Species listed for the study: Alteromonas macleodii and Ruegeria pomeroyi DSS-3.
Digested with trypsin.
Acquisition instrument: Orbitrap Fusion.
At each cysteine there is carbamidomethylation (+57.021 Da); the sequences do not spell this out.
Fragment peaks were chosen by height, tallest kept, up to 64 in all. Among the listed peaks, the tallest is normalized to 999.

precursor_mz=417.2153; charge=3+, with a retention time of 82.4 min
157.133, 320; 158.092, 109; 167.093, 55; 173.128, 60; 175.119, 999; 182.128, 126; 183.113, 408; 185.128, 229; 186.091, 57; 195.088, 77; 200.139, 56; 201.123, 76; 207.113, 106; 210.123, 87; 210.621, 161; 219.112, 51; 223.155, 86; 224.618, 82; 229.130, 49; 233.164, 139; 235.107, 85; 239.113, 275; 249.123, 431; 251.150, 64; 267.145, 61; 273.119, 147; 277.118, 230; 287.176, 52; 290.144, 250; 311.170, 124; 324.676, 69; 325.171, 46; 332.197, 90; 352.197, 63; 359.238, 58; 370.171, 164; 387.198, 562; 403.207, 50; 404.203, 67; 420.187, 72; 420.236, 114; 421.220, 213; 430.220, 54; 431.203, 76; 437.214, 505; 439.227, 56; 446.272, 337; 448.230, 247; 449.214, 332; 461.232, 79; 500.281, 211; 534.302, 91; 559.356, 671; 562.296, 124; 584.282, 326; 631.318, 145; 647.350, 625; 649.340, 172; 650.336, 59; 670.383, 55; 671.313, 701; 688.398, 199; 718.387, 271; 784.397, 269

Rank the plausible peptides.
QVTHISFFDR
Estimated confidence: 99%

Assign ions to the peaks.
175.119: y1
290.144: y2
437.214: y3
219.112: y3(2+)
584.282: y4
671.313: y5
784.397: y6
461.232: y7(2+)
158.092: y1-17
273.119: y2-17
420.187: y3-17
210.123: b2-18
311.170: b3-18
448.230: b4-18
449.214: b4-17
224.618: b4-18(2+)
562.296: b5-17
324.676: b6-18(2+)
325.171: b6-17(2+)
200.139: a2
352.197: internal-THI
439.227: internal-THIS
Likely also present: LAFLPDR/2 at m/z 416.24, with b2 185.128, b3 332.197, y3 387.198, y4 500.281, y5 647.350, y6 718.387